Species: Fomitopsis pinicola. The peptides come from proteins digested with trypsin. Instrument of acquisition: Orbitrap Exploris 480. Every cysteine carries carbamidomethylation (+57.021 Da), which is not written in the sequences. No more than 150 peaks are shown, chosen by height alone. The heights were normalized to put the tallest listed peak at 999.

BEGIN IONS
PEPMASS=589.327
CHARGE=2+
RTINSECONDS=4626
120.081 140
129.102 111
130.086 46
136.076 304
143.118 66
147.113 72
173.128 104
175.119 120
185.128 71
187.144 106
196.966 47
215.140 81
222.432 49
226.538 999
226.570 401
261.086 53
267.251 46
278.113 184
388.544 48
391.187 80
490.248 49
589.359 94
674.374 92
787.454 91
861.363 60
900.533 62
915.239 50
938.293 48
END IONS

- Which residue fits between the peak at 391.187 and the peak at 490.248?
  For a gap of 99.061, the match is valine (V), with residue mass 99.068.

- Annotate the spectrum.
  y1 +K at 147.113, y3 +DE at 391.187, y4 +V at 490.248, y6 +AI at 674.374, y7 +L at 787.454, y8 +L at 900.533, b2 +YN at 278.113, y1-18 at 129.102, y1-17 at 130.086, b2-17 at 261.086, imm. Y at 136.076

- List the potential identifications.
  YNLLAIVDEK
Assignment confidence: 99%

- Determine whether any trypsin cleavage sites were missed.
  No missed sites.

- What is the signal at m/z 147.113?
  m/z 147.113 is identified as y1, representing the last residue (K), charge 1+.

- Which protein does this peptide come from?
  ubiquitinyl hydrolase 1 (FOMPIDRAFT_150110, S8EGF1, Fomitopsis schrenkii), residues 264 to 273.